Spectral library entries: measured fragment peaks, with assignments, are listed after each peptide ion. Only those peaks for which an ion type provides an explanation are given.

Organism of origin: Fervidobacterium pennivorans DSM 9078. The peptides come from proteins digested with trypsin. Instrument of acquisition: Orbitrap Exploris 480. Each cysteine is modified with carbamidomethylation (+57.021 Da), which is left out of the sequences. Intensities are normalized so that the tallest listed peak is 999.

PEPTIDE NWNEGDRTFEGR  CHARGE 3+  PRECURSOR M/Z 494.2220
120.080; 171 "immonium F",
158.092; 91 "y1-NH3",
159.091; 328 "immonium W",
175.118; 280 "y1",
232.139; 412 "y2",
273.134; 407 "a2",
284.102; 101 "b2-NH3",
301.128; 65 "b2",
361.182; 91 "y3",
383.203; 257 "y6(2+)",
469.227; 331 "y8(2+)",
488.544; 68 "precursor-NH3(3+)",
508.249; 91 "y4",
524.742; 79 "y9-H2O(2+)",
533.747; 310 "y9(2+)",
582.256; 238 "y10-NH3(2+)",
590.769; 999 "y10(2+)",
609.296; 93 "y5",
683.808; 184 "y11(2+)",
920.418; 77 "y8-NH3"
How sure: 99%

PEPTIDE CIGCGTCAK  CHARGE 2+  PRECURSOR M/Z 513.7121
129.102; 894 "y1-H2O",
130.086; 130 "y1-NH3",
133.043; 200 "a1",
147.113; 174 "y1",
218.150; 55 "y2",
246.127; 999 "a2",
274.122; 65 "b2",
331.144; 69 "b3",
378.180; 73 "y3",
479.231; 56 "y4",
536.248; 89 "y5",
753.300; 599 "y7"
How sure: 99%